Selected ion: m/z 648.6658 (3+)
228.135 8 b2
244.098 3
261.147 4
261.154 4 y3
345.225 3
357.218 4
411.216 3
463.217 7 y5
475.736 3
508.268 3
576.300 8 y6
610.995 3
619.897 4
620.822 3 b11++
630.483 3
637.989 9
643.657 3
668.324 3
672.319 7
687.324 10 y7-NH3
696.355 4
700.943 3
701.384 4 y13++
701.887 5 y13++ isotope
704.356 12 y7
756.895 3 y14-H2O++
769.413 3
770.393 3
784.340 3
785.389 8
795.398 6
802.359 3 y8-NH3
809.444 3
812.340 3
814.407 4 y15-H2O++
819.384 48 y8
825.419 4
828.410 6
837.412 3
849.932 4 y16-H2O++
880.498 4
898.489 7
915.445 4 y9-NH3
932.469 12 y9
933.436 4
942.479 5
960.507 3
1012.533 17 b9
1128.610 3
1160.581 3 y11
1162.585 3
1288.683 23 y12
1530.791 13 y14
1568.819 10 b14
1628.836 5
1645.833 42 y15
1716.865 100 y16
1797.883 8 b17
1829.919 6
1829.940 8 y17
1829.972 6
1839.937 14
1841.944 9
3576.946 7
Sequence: NLADEIKDLLDQLSDGGK
Posterior probability: 99%
Mods: none; Molecular formula: C82H138N22O32; Calculated mass: 1942.9848 Da; Precursor mass error: -4.7 ppm; Cleavages seen: 15 of 17; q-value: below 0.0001; Order taken from the database: D8-L9

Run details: Source species: Adineta vaga. Sample details: material: whole animal soluble protein extract. Protein cleavage by trypsin. Acquired on timsTOF Pro.